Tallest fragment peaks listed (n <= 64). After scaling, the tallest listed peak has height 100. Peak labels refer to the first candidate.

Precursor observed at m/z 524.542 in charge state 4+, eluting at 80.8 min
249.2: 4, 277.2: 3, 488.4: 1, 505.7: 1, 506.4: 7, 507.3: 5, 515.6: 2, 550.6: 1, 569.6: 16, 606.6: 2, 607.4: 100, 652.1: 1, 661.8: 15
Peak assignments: 569.6 = y16+++, 607.4 = y17+++, 661.8 = y18+++, 277.2 = b2, 249.2 = a2
Sequence: LYLGMSKEDALSVLSKNVK (confidence 0.90)
Monoisotopic mass: 2094.1395 Da; Explained intensity: 87%; Bonds covered: 3 of 18; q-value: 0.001; Protein: DNA-directed RNA polymerase subunit alpha (rpoA, O51455); Species: Borreliella burgdorferi; Observed mass: 2094.139 Da; Order not fixed by the main ion series: G4-K19

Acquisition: This sample is of Borreliella burgdorferi origin. Sample conditions: run type: fraction series; strain: B31-5A4; material: cell lysate; medium: BSK-II medium; extract: glycerol gradient 10-40% fraction; fraction: fraction 5. The protease used was trypsin. For these measurements the instrument was LTQ Orbitrap Velos and fragmentation was done by CID. MS2 resolution: low (0.5 m/z tolerance).